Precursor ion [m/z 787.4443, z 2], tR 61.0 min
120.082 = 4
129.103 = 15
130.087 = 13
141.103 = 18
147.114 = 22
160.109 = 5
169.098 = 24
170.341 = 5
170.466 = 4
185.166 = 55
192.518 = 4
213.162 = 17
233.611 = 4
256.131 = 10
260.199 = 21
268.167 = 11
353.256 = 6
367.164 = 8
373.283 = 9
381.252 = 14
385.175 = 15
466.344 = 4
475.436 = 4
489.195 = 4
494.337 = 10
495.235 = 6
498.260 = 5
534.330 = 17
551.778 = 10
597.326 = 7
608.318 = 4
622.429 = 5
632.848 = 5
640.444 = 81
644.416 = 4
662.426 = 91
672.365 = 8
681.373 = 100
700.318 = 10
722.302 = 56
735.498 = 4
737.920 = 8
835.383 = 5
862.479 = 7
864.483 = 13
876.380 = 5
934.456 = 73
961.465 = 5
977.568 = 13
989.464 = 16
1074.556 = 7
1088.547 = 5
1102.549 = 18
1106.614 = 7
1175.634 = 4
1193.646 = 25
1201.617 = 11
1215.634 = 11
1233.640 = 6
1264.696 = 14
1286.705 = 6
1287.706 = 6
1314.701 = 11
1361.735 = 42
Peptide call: VLPASELSDPGLLLK, carrying a sodium ion in place of a proton (+21.982 Da) at an undetermined site
Posterior probability: 90%
Annotation:
147.114: y1+
260.199: y2+
373.283: y3+
640.444: y6+
864.483: y8+
977.568: y9+
1106.614: y10+
1193.646: y11+
1264.696: y12+
632.848: y12++
1361.735: y13+
681.373: y13++
737.920: y14++
213.162: b2+
381.252: b4+
597.326: b6+
934.456: b9+
1201.617: b12+
1314.701: b13+
129.103: y1-H2O+
130.087: y1-NH3+
1175.634: y11-H2O+
672.365: y13-H2O++
185.166: a2+
353.256: a4+
1286.705: a13+
141.103: int(PA-CO)
169.098: int(PA)
256.131: int(PAS)
268.167: int(PGL)
385.175: int(PASE)
494.337: int(PGLLL)
498.260: int(PASEL)
1287.706: a13+ isotope

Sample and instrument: Derived from Homo sapiens. Sample conditions: strain: HEK293T; material: cells; genotype: stable expression of C-terminal SFB-tagged SLX4IP; treatment: untreated; extract: tandem affinity purification (streptavidin and S-protein beads). The proteins had been digested by trypsin. Acquired on Q Exactive with HCD.